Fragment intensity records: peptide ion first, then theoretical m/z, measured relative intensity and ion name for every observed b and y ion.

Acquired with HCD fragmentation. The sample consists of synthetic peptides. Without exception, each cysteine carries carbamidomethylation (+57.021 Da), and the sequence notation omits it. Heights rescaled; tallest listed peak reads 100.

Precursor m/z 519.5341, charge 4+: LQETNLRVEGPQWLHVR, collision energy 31
175.119   23 <y1> / 206.127   19 <y3++> / 242.150   44 <b2> / 262.669   14 <y4++> / 274.187   20 <y2>
355.708   14 <y5++> / 371.193   4 <b3> / 411.246   89 <y3> / 459.590   2 <y11+++> / 468.264   23 <y7++>
496.775   19 <y8++> / 497.284   17 <y12+++> / 524.330   75 <y4> / 535.299   6 <y13+++> / 561.296   2 <y9++>
568.981   22 <y14+++> / 570.804   4 <b10++> / 601.316   1 <b15+++> / 610.830   2 <y10++> / 611.995   43 <y15+++>
654.682   4 <y16+++> / 688.881   16 <y11++> / 710.410   100 <y5> / 745.423   14 <y12++> / 802.444   35 <y13++>
838.468   20 <y6> / 852.968   38 <y14++> / 901.471   1 <b15++> / 917.490   9 <y15++> / 935.521   5 <y7>
992.542   11 <y8> / 1121.585   2 <y9> / 1365.712   1 <b12>

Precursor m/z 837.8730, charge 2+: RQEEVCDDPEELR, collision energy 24
643.341   100 <y5> / 758.368   25 <y6> / 917.378   25 <b7> / 1032.405   88 <b8> / 1033.426   25 <y8>

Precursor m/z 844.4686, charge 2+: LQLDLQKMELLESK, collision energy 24
147.113   10 <y1> / 234.145   65 <y2> / 242.150   88 <b2> / 355.234   10 <b3> / 363.187   42 <y3>
470.261   18 <b4> / 476.271   10 <y4> / 583.345   12 <b5> / 589.356   13 <y5> / 711.404   10 <b6>
718.398   9 <y6> / 723.897   100 <y12++> / 787.927   29 <y13++> / 839.499   11 <b7> / 849.439   17 <y7>
977.534   16 <y8> / 1099.582   14 <b9> / 1105.592   18 <y9> / 1325.750   12 <b11> / 1333.703   36 <y11>
1446.787   47 <y12> / 1454.792   11 <b12>

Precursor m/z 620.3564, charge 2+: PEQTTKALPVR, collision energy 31
175.119   33 <y1> / 227.103   61 <b2> / 355.161   60 <b3> / 371.240   50 <y3> / 456.209   15 <b4>
484.324   26 <y4> / 507.309   100 <y9++> / 555.361   64 <y5> / 557.257   13 <b5> / 571.830   58 <y10++>
683.456   51 <y6> / 685.352   13 <b6> / 756.389   14 <b7> / 784.504   61 <y7> / 869.473   25 <b8>
885.552   72 <y8> / 1013.610   51 <y9> / 1065.594   7 <b10> / 1142.653   16 <y10>

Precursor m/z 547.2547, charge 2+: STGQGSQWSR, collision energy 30
175.119   9 <y1> / 189.087   33 <b2> / 262.151   18 <y2> / 374.167   5 <b4> / 424.704   4 <y7++>
431.188   3 <b5> / 448.230   23 <y3> / 453.215   7 <y8++> / 503.739   5 <y9++> / 576.289   13 <y4>
663.321   19 <y5> / 720.342   100 <y6> / 832.358   1 <b8> / 848.401   18 <y7> / 905.422   74 <y8>

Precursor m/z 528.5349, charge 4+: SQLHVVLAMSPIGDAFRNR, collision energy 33
175.119   5 <y1> / 216.098   4 <b2> / 289.162   2 <y2> / 332.188   25 <y5++> / 332.692   10 <b6++>
349.189   20 <y9+++> / 378.200   2 <y10+++> / 389.701   1 <y6++> / 418.212   21 <y7++> / 424.753   2 <b8++>
466.241   17 <b4> / 474.754   29 <y8++> / 523.281   100 <y9++> / 565.309   26 <b5> / 566.797   65 <y10++>
632.317   33 <y11++> / 646.340   5 <b18+++> / 663.369   6 <y5> / 664.378   28 <b6> / 667.835   25 <y12++>
724.377   7 <y13++> / 724.882   7 <b14++> / 773.912   4 <y14++> / 777.462   18 <b7> / 823.446   3 <y15++>
835.417   3 <y7> / 848.499   31 <b8> / 948.501   2 <y8> / 979.539   4 <b9>

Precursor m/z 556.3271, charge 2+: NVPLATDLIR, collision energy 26
214.119   11 <b2> / 449.771   100 <y8++> / 617.362   4 <y5> / 688.399   14 <y6> / 801.483   4 <y7>
898.536   52 <y8>

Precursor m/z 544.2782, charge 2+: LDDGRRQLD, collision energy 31
134.045   4 <y1> / 229.118   6 <b2> / 247.129   3 <y2> / 344.145   1 <b3> / 357.188   7 <b6++>
372.709   83 <y6++> / 421.217   14 <b7++> / 430.223   100 <y7++> / 477.759   16 <b8++> / 487.736   6 <y8++>
531.289   4 <y4> / 557.268   1 <b5>